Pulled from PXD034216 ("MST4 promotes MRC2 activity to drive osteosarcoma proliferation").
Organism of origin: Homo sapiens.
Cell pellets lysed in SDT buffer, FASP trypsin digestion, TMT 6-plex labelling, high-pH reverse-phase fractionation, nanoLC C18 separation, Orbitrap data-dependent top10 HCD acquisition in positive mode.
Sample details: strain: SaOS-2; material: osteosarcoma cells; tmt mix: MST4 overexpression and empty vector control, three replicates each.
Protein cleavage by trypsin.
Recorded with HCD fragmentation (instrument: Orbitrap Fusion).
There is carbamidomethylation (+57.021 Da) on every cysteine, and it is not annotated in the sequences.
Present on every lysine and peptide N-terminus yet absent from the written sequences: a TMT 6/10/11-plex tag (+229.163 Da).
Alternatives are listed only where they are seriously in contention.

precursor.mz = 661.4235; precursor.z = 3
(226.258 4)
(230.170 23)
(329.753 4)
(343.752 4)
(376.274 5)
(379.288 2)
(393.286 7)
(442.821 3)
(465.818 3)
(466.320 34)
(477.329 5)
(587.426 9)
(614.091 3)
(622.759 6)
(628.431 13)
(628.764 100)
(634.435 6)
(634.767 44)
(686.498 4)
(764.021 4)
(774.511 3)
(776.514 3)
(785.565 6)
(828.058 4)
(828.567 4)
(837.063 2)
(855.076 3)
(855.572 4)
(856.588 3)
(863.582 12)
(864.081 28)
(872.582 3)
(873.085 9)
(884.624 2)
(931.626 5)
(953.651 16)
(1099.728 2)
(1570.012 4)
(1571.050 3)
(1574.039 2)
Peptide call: KVVVFFTRNGK
Est. probability: 0.90
Molecular formula: C85[13C]12H159N20[15N]3O20
Matched intensity: 16%
Bond coverage: 5 of 10
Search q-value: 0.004
Protein: SPRY domain-containing protein 3 (SPRYD3, Q8NCJ5)
Position in protein: 396-406
Order taken from the database: F5-G10
Fragment matches: 376.274 (y1), 587.426 (b1), 686.498 (b2), 343.752 (b2(2+)), 785.565 (b3), 393.286 (b3(2+)), 884.624 (b4), 442.821 (b4(2+)), 230.170 (tag ion)